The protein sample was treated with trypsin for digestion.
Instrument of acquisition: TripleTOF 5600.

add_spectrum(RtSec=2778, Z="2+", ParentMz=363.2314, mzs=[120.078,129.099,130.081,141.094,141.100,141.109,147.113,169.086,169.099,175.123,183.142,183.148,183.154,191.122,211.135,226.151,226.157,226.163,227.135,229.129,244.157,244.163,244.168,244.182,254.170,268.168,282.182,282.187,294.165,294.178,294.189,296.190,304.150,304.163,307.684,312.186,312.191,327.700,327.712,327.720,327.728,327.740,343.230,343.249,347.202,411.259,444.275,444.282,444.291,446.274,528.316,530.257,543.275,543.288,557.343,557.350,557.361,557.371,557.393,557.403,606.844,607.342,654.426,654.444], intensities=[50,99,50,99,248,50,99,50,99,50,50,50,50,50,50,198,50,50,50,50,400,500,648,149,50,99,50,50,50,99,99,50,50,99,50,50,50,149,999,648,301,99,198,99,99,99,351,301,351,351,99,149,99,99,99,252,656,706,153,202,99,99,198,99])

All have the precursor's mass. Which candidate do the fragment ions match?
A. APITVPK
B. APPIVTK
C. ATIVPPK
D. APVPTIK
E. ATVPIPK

A; APITVPK. Per candidate, the matched b and y ions number 9 for A, 5 for B, 4 for C, 6 for D and 4 for E.

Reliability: 99%
Explained peaks:
327.712	y6^2+
557.361	y5
244.168	y2
444.282	y4
141.100	a2
343.230	y3
654.426	y6
147.113	y1
169.099	b2
411.259	int(PITV)
226.157	y2-H2O
227.135	y2-NH3
282.182	b3
312.191	int(PIT)